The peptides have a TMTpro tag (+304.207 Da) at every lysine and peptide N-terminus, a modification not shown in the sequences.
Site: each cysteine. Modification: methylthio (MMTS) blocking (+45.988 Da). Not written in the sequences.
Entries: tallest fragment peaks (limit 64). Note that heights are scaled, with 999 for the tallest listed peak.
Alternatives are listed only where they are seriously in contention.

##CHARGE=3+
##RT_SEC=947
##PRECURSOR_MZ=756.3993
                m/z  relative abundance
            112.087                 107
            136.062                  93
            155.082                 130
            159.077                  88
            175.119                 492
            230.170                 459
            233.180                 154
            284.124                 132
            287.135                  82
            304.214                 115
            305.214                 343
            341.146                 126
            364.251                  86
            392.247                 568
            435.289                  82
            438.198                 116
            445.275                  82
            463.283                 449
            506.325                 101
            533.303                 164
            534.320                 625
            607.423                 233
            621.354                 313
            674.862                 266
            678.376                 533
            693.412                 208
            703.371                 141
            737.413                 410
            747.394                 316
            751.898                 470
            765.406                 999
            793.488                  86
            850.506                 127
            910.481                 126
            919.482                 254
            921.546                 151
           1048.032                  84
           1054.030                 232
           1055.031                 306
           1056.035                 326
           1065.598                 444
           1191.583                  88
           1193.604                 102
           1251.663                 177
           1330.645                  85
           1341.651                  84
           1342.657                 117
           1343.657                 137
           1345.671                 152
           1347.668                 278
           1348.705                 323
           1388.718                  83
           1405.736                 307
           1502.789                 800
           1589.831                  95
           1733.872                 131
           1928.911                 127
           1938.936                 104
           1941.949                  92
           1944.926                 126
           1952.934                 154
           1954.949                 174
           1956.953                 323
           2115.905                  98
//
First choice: SAASGSPGPGEGSAGGEKR, probability 99%
Modified residues: only the fixed ones
Molecular formula: C81[13C]14H157N25[15N]4O34
Error: -1.7 ppm
Explained intensity: 71%
Bond coverage: 15 of 18
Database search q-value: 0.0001
Annotation:
175.119 y1 +R
607.423 y2 +K
304.214 y2^2
793.488 y4 +GE
850.506 y5 +G
921.546 y6 +A
1065.598 y8 +GS
533.303 y8^2
1251.663 y10 +GE
1348.705 y11 +P
674.862 y11^2
1405.736 y12 +G
703.371 y12^2
1502.789 y13 +P
751.898 y13^2
1589.831 y14 +S
1733.872 y16 +SG
392.247 b1 +S
463.283 b2 +A
534.320 b3 +A
621.354 b4 +S
678.376 b5 +G
765.406 b6 +S
919.482 b8 +PG
1388.718 y12-NH3
445.275 b2-H2O
747.394 b6-H2O
364.251 a1
435.289 a2
506.325 a3
737.413 a6
155.082 int(PG)
159.077 int(AS)
284.124 int(PGE)
287.135 int(AASG)
341.146 int(GPGE)
438.198 int(PGPGE)
112.087 imm. R-NH3
305.214 intact tag

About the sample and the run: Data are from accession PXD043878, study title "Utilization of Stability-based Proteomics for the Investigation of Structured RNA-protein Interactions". Sample source (organism): Homo sapiens. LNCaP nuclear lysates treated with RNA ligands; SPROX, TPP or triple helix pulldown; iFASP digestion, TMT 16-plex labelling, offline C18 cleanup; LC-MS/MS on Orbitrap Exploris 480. Conditions of this sample: strain: LNCaP; material: nuclear lysate. enzyme=trypsin. Acquired on Orbitrap Exploris 480 with HCD.